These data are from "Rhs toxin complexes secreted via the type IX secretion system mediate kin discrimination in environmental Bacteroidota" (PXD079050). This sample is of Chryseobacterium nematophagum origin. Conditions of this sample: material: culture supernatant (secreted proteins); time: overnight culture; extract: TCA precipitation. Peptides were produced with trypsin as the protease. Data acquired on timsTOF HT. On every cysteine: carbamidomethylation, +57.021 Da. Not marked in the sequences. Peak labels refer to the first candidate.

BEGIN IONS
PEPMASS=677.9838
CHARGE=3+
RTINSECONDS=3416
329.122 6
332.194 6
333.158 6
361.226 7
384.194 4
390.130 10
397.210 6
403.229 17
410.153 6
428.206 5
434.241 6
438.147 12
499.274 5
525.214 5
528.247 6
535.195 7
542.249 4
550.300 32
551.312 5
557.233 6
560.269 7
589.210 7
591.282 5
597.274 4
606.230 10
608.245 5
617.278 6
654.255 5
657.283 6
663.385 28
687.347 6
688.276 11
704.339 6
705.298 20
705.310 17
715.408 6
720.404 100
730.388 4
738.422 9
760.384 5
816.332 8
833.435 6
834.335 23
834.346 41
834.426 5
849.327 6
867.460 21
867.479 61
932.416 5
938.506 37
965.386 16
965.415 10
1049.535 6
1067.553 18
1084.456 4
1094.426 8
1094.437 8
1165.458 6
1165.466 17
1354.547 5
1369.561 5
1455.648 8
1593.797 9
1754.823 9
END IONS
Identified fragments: {"332.194": "y3", "333.158": "int FAN", "390.130": "int EME", "397.210": "int PAVE", "403.229": "y4", "410.153": "a3", "434.241": "y8++", "438.147": "b3", "528.247": "int PAVEM", "535.195": "b4", "550.300": "y5", "589.210": "b5-NH3", "591.282": "y11-NH3++", "606.230": "b5", "663.385": "y6", "688.276": "b6-NH3", "705.298": "b6", "720.404": "y7", "816.332": "b7-H2O", "834.346": "b7", "867.479": "y8", "938.506": "y9", "965.386": "b8", "1049.535": "y10-H2O", "1067.553": "y10", "1094.426": "b9", "1165.466": "b10", "1369.561": "b12", "1754.823": "y16"}
Best match: YNCPAVEMEAFGLFANAK
Estimated probability: 99%
Modifications: only the fixed ones
Monoisotopic mass: 2030.9230 Da
Share of listed intensity explained: 68%
From protein: Uridine phosphorylase (deoD, A0A3M7TEY6)
Protein positions: 173-190
Organism: Chryseobacterium nematophagum
Neutral mass: 2030.930 Da
Order not shown by the fragments: Y1-N2, N16-K18